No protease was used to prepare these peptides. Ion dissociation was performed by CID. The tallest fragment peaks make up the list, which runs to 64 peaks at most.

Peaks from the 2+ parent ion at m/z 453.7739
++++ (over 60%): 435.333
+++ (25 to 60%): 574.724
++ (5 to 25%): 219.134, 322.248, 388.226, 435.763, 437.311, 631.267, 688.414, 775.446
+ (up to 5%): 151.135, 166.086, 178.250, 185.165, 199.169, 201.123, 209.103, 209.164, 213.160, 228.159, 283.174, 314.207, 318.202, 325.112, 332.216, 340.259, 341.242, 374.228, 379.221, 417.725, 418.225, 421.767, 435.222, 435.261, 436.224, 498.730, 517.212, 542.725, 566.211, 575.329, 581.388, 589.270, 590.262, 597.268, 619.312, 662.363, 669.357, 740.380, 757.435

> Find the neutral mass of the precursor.
905.533 Da, which is the difference m/z − 1.00728 multiplied by 2.

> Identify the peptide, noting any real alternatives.
AHIGPVLSL
Confidence in the match: 0.99
Also possible: none found

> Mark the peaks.
y2-H2O at 201.123, b2 at 209.103, y2 at 219.134, y3-H2O at 314.207, y3 at 332.216, b8-H2O++ at 379.221, b8++ at 388.226, b6 at 575.329, b7 at 688.414, b8-H2O at 757.435, b8 at 775.446

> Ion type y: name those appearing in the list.
y2 and y3.

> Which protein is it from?
Striatin-3 (STRN3, Q13033), residues 531 to 539.

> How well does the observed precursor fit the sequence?
The deviation from the calculated m/z of 453.7740 is -0.2 ppm.

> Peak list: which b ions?
b2, b6, b7 and b8.